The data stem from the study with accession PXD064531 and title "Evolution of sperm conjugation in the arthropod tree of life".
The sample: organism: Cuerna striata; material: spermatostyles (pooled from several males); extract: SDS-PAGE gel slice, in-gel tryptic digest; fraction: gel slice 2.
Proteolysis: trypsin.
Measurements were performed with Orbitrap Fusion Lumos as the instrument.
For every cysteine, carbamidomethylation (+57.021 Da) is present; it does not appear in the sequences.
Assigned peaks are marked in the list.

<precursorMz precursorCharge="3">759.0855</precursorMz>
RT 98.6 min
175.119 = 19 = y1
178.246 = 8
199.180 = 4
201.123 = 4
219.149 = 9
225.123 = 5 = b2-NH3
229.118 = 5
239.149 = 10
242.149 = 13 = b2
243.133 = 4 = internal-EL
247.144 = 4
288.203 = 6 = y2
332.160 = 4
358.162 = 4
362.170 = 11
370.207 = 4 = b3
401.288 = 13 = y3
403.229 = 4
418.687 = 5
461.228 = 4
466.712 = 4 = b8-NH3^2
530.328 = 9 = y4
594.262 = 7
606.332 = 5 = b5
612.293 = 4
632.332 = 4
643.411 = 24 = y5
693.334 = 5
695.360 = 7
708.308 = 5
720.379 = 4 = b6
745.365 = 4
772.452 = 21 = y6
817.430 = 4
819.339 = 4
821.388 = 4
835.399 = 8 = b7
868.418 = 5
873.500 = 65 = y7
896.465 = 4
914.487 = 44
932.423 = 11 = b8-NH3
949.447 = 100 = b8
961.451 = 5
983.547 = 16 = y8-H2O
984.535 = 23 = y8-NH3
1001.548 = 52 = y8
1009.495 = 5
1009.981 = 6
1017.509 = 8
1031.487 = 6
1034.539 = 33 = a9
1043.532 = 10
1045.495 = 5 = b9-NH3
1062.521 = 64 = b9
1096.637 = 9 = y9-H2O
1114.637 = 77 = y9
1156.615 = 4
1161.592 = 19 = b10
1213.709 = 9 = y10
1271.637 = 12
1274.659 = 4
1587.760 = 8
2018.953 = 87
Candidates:
#1 IQQVHNDNLVLQTELELLR: almost certain
Chemical formula: C99H167N29O32
Calculated mass: 2274.2332 Da
Precursor error: +0.6 ppm
Intensity explained: 65%
Source protein: Cilia- and flagella-associated protein 43 (g.10408, A0A1B6FHM7)
Neutral mass: 2274.235 Da